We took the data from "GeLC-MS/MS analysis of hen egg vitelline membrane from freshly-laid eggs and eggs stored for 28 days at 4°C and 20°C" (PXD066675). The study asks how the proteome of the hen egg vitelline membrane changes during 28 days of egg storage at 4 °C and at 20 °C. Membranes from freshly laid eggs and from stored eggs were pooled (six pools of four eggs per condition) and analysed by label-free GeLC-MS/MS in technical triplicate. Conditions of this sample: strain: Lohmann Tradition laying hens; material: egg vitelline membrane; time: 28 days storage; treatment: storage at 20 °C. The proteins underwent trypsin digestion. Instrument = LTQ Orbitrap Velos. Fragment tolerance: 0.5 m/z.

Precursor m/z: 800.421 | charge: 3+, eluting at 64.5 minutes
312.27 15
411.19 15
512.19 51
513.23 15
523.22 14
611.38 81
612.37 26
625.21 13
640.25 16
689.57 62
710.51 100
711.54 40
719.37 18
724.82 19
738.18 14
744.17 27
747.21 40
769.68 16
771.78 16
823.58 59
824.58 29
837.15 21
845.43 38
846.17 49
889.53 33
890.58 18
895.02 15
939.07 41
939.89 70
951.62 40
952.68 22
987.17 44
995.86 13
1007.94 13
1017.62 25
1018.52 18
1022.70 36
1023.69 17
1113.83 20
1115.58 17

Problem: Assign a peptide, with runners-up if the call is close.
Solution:
#1 AVAGSHPVAVQCQEAQLVVTVHR - near certain

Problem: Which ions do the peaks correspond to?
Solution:
312.27 → y2+
411.19 → y3+
512.19 → y4+
513.23 → y4+ iso1
523.22 → b6+
611.38 → y5+
612.37 → y5+ iso1
625.21 → b13++
640.25 → y11++
689.57 → b14++
710.51 → y6+
711.54 → y6+ iso1
719.37 → b8+
724.82 → b15++
823.58 → y7+
824.58 → y7+ iso1
845.43 → b17++
889.53 → b10+
895.02 → b18++
939.07 → y17++
951.62 → y8+
952.68 → y8+ iso1
1007.94 → y18++
1017.62 → b11+
1018.52 → b11+ iso1
1022.70 → y9+
1023.69 → y9+ iso1
1115.58 → y21++

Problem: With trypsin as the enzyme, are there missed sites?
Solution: None were missed.

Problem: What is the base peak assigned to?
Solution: The ion y6+ accounts for m/z 710.51: the last 6 residues (VVTVHR), charge 1+.

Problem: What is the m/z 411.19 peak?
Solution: The ion at m/z 411.19 is y3+, corresponding to the last 3 residues (VHR), charge 1+.